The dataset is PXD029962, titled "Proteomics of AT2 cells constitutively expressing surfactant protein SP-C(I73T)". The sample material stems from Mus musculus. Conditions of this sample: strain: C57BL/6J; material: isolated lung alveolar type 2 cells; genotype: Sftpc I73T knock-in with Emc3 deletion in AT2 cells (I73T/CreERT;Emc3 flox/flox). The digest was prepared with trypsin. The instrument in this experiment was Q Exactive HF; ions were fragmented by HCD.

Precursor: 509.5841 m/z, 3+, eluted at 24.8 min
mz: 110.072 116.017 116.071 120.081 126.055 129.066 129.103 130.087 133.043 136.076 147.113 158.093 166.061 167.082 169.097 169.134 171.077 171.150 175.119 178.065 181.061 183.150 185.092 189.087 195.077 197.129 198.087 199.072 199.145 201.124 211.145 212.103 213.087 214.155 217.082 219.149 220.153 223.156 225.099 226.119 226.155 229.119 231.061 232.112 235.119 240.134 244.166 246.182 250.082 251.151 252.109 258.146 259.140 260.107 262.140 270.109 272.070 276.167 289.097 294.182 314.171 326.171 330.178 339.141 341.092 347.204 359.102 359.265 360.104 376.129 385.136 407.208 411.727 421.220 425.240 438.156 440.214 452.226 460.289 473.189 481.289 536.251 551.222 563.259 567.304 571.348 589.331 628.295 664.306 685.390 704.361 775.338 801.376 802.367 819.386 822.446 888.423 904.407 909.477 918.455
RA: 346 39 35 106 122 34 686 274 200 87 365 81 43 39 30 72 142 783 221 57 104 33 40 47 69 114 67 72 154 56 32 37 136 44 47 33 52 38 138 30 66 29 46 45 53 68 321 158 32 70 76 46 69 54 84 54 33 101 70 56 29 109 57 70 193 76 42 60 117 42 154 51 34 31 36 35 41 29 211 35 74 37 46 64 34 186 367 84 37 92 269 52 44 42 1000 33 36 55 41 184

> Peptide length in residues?
13 residues long.

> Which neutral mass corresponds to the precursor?
1525.730 Da, where the mass equals 3 times (m/z − 1.00728).

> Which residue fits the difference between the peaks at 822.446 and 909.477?
The distance between the peaks is 87.031, which fits the residue mass of serine (S), 87.032.

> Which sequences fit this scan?
1. ESC(+57.02)QISHNPDIVK - high, 99%

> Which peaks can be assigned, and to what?
imm. H (110.072), y1-H2O (129.103), y1-NH3 (130.087), imm. C(cam) (133.043), y1 (147.113), a2 (189.087), b2-H2O (199.072), b2 (217.082), y2 (246.182), b3-H2O (359.102), y3 (359.265), y7++ (411.727), y10-NH3++ (567.304), y5 (571.348), y6 (685.390), y7 (822.446), y8 (909.477)

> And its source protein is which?
Cordon-bleu protein-like 1 (Cobll1, Q3UMF0), residues 265 to 277.

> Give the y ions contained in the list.
y1, y2, y3, y5, y6, y7 and y8.